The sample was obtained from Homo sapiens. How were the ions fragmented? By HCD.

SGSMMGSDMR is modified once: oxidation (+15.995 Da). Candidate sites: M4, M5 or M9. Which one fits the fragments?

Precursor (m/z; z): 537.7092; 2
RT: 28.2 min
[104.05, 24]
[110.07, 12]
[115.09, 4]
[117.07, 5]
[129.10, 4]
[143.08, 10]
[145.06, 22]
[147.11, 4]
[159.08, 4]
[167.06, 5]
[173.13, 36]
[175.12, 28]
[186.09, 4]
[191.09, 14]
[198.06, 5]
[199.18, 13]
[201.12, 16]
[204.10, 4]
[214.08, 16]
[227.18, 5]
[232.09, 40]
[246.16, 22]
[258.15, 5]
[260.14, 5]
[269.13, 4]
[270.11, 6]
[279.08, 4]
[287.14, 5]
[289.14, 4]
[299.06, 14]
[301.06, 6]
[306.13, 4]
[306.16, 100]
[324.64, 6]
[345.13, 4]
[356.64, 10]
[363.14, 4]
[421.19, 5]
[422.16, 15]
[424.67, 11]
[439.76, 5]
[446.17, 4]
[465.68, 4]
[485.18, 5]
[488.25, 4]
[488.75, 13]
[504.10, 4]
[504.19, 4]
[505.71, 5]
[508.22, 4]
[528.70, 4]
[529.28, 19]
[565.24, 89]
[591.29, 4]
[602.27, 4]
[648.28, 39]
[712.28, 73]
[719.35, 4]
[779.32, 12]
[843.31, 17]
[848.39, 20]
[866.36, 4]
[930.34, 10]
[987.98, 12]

The answer is M5, corresponding to SGSMM(+15.99)GSDMR. Fits M5, not M4: y6 2+ at 356.64, b4 at 363.14 and y6 at 712.28. ion(s): y2 at 306.16, y3 at 421.19 and y5 at 565.24 | fits: M5 | does not fit: M9.

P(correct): 99%
Peak labels:
104.05: M immonium
117.07: a2
145.06: b2
175.12: y1
204.10: a3
214.08: b3-H2O
232.09: b3
279.08: int. MM(+15.99)
289.14: y2-NH3
306.16: y2
324.64: y6-CH4SO 2+
345.13: b4-H2O
356.64: y6 2+
363.14: b4
421.19: y3
422.16: y7 2+
446.17: b5-CH4SO
465.68: y8 2+
485.18: y9-H2O 2+
505.71: p-CH4SO 2+
508.22: y4
528.70: p-H2O 2+
565.24: y5
648.28: y6-CH4SO
712.28: y6
779.32: y7-CH4SO
843.31: y7
930.34: y8